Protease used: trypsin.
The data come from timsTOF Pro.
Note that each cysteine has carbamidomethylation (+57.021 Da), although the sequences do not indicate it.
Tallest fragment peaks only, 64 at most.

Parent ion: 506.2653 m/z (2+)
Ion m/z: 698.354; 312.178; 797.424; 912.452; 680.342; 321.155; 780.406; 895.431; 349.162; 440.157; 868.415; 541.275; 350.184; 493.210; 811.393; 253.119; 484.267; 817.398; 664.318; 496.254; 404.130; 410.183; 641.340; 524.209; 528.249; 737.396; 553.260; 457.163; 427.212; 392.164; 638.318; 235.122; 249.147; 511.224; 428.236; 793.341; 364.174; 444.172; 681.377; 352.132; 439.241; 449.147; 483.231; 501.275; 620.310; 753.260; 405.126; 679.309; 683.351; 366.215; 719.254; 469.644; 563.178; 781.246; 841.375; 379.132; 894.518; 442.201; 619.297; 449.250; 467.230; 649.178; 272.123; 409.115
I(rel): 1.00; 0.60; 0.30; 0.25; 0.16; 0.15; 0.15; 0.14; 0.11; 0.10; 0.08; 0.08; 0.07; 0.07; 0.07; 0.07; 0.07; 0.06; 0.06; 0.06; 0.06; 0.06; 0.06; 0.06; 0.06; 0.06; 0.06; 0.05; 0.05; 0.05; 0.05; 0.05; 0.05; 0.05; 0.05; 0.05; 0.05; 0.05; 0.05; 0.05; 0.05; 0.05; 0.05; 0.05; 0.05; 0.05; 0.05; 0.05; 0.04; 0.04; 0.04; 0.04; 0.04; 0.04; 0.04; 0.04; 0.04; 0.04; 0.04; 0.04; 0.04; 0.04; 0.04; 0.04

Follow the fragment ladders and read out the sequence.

The uncharged mass of the precursor at m/z 506.2653 (2+) is 1010.516 Da.

We read the y series from the C-terminus, starting from water plus a proton (19.018):
y2 312.178: +293.160 = possibly H + R
y3 427.212: +115.034 = D
y4 528.249: +101.037 = T
y5 641.340: +113.091 = L/I
y6 698.354: +57.014 = G
y7 797.424: +99.070 = V
y8 912.452: +115.028 = D
Whole peptide (MH+) minus the last y ion: 99.07 = V

What the steps support is VDVGLTD[293.160]; they leave the rest open. Leu and Ile weigh the same, so both are written L.

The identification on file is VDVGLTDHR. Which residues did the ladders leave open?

293.160 Da is HR, whose residues add up to 293.160.
Its calculated mass is 1010.515 Da, and the precursor gives 1010.516.

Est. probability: 0.99
Peak annotations: 312.18: y2 | 427.21: y3 | 528.25: y4 | 641.34: y5 | 698.35: y6 | 797.42: y7 | 912.45: y8 | 484.27: b5 | 410.18: y3-NH3 | 511.22: y4-NH3 | 680.34: y6-H2O | 780.41: y7-NH3 | 895.43: y8-NH3 | 272.12: DVG internal